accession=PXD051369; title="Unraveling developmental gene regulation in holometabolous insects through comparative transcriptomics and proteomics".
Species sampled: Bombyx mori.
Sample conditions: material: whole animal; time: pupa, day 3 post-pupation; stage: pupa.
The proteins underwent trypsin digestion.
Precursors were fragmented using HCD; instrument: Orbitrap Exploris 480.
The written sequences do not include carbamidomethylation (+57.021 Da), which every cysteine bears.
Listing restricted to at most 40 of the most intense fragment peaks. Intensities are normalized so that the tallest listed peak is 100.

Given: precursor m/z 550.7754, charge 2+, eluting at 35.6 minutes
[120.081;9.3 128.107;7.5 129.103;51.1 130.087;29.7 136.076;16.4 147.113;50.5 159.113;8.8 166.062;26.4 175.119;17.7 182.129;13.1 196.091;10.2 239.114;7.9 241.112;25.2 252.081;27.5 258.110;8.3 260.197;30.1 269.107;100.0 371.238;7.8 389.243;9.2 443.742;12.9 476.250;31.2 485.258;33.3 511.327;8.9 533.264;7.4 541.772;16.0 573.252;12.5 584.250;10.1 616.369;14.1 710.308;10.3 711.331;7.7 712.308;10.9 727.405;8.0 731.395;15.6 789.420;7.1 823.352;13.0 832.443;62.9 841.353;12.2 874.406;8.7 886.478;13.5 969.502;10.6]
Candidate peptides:
1. MHTDVQELK	high
PTMs: none
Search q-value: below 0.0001
Taxon: Bombyx mori
Neutral mass: 1099.536 Da
Labelled peaks: 129.10 -> y1-H2O, 130.09 -> y1-NH3, 147.11 -> y1, 239.11 -> HT internal, 241.11 -> a2, 258.11 -> QE internal, 260.20 -> y2, 269.11 -> b2, 389.24 -> y3, 476.25 -> y8-H2O++, 485.26 -> y8++, 541.77 -> parent-H2O++, 584.25 -> b5, 616.37 -> y5, 712.31 -> b6, 731.40 -> y6, 832.44 -> y7, 841.35 -> b7, 969.50 -> y8